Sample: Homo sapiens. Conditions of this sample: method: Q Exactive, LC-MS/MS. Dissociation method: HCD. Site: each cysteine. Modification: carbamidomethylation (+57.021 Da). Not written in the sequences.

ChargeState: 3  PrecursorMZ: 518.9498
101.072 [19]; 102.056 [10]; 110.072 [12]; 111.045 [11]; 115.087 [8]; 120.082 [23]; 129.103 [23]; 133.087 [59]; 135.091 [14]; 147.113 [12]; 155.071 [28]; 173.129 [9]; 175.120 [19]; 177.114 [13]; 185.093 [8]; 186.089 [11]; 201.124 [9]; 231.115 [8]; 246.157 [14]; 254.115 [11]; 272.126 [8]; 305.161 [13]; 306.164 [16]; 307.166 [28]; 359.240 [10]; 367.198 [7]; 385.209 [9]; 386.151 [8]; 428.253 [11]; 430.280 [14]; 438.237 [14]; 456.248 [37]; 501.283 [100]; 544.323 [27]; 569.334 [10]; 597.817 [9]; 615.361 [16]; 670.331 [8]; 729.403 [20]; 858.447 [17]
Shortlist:
1. PSSLAIQENANALAR: 99%
Backbone bonds with an ion: 13 of 14
Species: Homo sapiens
Neutral mass: 1553.828 Da
Residues the ladder does not order: P1-S2
Peak labels:
| m/z | ion |
|---|---|
| 101.072 | immonium Q |
| 102.056 | immonium E |
| 175.120 | y1 |
| 185.093 | b2 |
| 246.157 | y2 |
| 254.115 | b3-H2O |
| 272.126 | b3 |
| 359.240 | y3 |
| 367.198 | b4-H2O |
| 385.209 | b4 |
| 428.253 | a5 |
| 430.280 | y4 |
| 438.237 | b5-H2O |
| 456.248 | b5 |
| 544.323 | y5 |
| 569.334 | b6 |
| 615.361 | y6 |
| 729.403 | y7 |
| 858.447 | y8 |